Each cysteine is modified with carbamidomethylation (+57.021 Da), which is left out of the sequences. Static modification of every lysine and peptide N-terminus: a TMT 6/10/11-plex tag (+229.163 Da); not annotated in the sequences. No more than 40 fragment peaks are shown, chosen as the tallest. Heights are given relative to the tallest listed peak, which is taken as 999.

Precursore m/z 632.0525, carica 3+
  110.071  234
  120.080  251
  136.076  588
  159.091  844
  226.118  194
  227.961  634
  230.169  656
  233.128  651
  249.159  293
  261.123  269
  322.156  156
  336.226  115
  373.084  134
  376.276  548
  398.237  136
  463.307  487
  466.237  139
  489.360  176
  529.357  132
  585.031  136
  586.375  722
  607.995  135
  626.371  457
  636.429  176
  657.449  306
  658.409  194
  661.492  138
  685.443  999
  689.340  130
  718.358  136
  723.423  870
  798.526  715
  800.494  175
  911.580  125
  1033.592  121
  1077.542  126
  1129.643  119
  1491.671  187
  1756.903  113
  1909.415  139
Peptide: SIVGVIPYLPYSK (99%)
PTMs: only the fixed ones
Elemental formula: C86[13C]8H150N16[15N]2O22
Precursor mass error: -1.3 ppm
Matched intensity: 58%
Cleavages seen: 8 of 12
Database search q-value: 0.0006
Protein: GH23275p (Dmel\CG2246, Q9VA53)
Taxon: Drosophila melanogaster
Measured neutral mass: 1893.136 Da
Explained peaks:
m/z 136.076: imm Y
m/z 230.169: cleaved tag
m/z 233.128: internal PY-CO
m/z 261.123: internal PY
m/z 376.276: y1+
m/z 463.307: y2+
m/z 529.357: b3+
m/z 586.375: b4+
m/z 626.371: y3+
m/z 657.449: a5+
m/z 685.443: b5+
m/z 723.423: y4+
m/z 798.526: b6+

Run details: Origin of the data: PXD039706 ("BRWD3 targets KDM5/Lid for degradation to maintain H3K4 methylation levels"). Material from Drosophila melanogaster was analysed. Recorded for this sample: material: embryos; time: 18-24 h after egg laying; extract: anti-HA immunoprecipitation; mixed conditions: BRWD3-HA IP and Oregon-R control IP, 3 replicates each. Digestion: trypsin. Fragment spectra were generated by HCD and measured on Orbitrap Fusion.